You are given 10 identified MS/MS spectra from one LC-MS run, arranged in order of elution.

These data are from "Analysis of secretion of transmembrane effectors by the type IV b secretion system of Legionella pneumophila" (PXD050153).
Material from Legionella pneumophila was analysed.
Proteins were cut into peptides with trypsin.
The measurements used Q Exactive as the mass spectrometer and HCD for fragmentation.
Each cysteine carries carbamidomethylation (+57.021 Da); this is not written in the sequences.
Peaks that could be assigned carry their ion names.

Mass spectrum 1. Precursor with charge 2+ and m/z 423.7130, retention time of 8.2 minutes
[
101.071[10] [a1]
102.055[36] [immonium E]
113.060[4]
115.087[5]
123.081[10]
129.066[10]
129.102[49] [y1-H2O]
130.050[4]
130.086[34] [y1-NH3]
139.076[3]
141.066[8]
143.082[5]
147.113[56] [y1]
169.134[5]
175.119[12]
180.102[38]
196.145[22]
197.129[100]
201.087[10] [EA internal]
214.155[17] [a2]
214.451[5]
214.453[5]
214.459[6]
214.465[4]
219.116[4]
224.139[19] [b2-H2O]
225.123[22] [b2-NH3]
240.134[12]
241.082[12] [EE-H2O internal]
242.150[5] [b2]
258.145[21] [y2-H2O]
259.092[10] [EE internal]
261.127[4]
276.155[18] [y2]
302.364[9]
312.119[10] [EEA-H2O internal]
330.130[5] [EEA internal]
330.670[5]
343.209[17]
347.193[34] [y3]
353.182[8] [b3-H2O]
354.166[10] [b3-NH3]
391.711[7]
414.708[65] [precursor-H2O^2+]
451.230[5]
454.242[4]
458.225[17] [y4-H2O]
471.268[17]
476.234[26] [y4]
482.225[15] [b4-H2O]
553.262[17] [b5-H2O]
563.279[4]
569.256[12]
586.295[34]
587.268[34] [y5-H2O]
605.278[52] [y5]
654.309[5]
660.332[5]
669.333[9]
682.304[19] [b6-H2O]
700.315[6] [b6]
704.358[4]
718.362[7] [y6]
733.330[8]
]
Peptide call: QLEEAEK 0.99
Intensity explained: 61%
Measured neutral mass: 845.411 Da

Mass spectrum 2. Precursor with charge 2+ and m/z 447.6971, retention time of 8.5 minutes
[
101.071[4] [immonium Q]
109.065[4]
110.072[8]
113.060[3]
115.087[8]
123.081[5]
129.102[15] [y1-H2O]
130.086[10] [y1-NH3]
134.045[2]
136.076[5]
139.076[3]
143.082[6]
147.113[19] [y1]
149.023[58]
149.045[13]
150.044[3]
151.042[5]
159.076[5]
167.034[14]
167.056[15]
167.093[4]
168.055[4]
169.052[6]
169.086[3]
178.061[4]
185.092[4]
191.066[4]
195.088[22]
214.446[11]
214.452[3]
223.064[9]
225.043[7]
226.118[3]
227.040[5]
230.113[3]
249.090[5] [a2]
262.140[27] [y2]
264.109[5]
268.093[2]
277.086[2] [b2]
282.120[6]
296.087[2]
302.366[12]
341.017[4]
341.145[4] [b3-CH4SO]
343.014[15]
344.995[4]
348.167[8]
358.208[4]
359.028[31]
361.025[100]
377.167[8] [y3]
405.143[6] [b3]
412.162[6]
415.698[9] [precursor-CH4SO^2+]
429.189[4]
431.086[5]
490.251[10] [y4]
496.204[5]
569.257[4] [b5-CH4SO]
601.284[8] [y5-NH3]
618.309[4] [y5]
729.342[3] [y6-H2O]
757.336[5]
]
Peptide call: M[Oxidation]EQLDDK 0.99
Intensity explained: 23%
Measured neutral mass: 893.380 Da

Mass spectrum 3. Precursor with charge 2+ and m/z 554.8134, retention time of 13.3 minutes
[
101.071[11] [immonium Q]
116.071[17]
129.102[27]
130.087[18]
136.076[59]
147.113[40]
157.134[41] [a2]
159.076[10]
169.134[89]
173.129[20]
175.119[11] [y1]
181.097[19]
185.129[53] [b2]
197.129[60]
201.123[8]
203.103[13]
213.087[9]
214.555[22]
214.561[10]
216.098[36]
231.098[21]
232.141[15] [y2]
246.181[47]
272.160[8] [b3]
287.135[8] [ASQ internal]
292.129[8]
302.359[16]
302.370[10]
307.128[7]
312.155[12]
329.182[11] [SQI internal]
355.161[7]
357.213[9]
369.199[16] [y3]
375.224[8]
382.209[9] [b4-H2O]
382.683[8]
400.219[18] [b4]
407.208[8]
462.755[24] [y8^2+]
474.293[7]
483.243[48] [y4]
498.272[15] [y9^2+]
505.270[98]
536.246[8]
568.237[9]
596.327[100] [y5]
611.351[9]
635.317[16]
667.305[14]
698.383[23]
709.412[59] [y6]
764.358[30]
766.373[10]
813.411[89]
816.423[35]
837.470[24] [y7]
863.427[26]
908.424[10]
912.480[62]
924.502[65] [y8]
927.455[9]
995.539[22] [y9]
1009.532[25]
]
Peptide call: IASQIINHGR 0.99
Intensity explained: 34%
Measured neutral mass: 1107.612 Da
Probable second peptide in the scan: VPVDSHVEVK, charge 2, m/z 554.80; its peaks: y1 147.113, b2 197.129, y2 246.181, y3 375.224, y4 474.293, y5 611.351, b6 635.317, y6 698.383, y7 813.411, b8 863.427, y8 912.480, y9 1009.532

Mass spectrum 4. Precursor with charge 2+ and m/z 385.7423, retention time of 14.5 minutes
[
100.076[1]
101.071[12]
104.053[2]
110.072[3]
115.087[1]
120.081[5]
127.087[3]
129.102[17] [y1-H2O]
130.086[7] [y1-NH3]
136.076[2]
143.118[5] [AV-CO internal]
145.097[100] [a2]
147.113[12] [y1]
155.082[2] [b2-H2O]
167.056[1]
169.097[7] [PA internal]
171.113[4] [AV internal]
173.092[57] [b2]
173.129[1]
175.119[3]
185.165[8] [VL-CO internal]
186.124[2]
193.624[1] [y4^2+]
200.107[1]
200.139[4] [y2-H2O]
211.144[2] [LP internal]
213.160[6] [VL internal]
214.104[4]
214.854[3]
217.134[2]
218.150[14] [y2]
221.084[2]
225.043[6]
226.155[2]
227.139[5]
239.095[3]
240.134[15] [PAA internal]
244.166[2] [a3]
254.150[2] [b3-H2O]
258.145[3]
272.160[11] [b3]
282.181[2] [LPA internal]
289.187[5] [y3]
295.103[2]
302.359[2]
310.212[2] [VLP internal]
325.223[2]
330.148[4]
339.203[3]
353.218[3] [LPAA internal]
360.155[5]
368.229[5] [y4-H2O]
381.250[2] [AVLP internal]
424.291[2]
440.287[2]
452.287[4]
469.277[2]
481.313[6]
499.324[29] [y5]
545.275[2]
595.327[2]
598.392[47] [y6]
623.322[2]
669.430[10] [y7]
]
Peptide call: TAVLPAAK 0.99
Intensity explained: 78%
Measured neutral mass: 769.470 Da

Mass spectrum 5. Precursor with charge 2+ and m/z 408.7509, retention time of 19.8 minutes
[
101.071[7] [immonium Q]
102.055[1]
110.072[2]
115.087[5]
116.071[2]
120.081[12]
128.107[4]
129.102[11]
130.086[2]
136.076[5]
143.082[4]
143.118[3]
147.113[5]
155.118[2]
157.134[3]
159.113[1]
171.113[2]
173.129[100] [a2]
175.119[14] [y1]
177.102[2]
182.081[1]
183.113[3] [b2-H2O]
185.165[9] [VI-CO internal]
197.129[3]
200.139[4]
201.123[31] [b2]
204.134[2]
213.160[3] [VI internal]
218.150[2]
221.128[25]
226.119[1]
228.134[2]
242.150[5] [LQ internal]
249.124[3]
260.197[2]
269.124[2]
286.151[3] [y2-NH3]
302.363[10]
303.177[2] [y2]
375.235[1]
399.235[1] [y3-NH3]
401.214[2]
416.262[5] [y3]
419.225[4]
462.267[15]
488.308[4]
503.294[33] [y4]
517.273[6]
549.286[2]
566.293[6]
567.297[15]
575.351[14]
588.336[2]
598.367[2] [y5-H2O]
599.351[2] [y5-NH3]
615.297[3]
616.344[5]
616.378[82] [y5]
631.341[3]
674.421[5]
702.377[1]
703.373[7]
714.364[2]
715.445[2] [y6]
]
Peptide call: TVISLQR 0.99
Intensity explained: 58%
Measured neutral mass: 815.487 Da

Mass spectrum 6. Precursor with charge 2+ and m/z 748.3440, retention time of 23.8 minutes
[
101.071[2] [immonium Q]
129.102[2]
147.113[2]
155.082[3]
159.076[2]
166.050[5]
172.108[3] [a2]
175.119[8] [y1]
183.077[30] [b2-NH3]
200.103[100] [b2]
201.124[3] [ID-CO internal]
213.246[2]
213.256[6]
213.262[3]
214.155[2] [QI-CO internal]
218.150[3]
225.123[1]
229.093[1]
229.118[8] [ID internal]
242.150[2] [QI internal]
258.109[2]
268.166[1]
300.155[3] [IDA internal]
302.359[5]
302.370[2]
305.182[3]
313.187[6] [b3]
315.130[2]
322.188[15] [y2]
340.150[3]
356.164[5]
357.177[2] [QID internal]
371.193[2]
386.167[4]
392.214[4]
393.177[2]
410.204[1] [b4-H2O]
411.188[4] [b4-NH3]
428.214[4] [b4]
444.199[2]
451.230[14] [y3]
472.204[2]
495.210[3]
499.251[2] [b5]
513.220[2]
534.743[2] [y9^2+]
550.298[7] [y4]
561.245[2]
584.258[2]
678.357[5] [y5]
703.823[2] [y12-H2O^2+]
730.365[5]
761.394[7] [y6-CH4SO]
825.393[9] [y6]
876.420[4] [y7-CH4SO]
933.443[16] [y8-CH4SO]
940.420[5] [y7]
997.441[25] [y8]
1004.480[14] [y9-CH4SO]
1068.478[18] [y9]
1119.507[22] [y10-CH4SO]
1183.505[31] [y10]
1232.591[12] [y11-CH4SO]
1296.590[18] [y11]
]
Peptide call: AQIDAGDM[Oxidation]QVEFR 0.99
Intensity explained: 83%
Measured neutral mass: 1494.673 Da

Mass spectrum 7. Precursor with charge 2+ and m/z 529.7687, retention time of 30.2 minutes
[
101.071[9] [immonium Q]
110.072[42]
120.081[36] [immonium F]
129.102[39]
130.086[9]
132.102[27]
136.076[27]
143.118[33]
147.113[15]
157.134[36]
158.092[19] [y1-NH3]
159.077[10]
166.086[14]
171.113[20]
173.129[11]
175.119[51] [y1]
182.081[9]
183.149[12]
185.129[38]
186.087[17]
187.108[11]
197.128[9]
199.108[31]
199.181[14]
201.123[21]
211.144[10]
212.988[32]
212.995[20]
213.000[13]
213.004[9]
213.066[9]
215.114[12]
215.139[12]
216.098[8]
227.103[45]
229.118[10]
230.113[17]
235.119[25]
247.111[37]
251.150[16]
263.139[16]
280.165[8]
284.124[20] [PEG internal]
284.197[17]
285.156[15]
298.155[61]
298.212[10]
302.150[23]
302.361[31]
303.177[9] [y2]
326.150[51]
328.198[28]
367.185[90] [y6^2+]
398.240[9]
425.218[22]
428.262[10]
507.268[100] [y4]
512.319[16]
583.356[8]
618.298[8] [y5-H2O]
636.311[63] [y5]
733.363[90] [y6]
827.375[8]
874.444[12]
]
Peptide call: [Gln->pyro-Glu]-QTLPEGFQR 0.98
Intensity explained: 32%
Measured neutral mass: 1057.523 Da

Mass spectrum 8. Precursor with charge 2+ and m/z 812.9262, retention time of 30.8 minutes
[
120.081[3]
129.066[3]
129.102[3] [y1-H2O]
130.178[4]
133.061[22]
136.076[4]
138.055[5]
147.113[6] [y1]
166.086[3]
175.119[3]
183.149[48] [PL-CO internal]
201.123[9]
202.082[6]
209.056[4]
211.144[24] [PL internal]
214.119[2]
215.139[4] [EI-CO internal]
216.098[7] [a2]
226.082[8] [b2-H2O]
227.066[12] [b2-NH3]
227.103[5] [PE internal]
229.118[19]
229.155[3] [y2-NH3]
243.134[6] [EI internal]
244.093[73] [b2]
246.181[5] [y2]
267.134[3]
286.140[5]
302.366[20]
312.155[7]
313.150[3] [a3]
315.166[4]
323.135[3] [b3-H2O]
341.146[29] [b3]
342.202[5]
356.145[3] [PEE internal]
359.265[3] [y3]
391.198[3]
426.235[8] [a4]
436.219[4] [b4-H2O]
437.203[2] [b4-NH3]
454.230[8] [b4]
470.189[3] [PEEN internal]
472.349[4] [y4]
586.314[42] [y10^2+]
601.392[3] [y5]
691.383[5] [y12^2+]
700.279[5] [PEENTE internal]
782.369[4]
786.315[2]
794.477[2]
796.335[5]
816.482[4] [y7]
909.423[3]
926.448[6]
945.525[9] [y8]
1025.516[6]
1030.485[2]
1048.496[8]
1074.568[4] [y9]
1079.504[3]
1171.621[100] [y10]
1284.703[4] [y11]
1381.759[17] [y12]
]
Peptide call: DQPLPEENTEILVK 0.99
Intensity explained: 73%
Measured neutral mass: 1623.838 Da

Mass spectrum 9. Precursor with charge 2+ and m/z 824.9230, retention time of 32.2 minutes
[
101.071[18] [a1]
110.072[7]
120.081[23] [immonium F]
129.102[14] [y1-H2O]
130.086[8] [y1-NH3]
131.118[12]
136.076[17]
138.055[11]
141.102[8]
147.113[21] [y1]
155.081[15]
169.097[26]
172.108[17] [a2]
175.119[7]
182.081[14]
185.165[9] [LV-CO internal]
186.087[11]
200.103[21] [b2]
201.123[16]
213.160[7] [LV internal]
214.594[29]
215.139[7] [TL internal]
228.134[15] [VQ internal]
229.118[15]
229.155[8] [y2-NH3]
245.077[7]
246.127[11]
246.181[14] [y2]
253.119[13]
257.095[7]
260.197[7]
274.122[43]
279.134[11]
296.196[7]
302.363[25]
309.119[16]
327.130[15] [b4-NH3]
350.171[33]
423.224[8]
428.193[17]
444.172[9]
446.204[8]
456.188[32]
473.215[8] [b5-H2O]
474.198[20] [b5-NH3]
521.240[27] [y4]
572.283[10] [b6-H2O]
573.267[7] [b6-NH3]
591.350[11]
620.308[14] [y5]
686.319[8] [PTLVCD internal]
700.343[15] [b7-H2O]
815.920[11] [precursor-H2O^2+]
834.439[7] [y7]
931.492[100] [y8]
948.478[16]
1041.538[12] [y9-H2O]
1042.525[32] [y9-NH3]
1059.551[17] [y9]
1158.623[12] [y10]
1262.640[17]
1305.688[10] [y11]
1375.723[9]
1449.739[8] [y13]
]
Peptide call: QAGSFVQPTLVCDVK 0.99
Intensity explained: 51%
Measured neutral mass: 1647.831 Da

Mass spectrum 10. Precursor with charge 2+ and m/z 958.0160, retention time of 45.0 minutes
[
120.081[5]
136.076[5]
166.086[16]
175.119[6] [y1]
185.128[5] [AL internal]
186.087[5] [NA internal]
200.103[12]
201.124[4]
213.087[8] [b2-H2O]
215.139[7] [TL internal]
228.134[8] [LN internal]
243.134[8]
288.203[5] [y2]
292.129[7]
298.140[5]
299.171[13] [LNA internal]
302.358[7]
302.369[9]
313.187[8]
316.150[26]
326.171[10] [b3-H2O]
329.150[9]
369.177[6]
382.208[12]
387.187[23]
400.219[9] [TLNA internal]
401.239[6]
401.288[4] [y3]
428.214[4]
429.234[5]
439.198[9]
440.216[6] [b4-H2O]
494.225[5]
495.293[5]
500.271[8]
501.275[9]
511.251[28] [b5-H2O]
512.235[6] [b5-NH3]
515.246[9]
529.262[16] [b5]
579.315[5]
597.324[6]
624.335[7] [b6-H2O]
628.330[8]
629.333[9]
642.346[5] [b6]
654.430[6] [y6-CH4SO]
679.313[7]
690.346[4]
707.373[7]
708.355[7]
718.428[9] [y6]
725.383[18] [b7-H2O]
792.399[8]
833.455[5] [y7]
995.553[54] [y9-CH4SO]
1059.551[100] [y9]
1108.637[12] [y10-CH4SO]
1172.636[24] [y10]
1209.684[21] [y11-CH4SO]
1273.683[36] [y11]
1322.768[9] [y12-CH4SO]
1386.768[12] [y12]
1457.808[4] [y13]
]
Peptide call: ETLNALTLPEDM[Oxidation]GLIIR 0.99
Intensity explained: 62%
Measured neutral mass: 1914.017 Da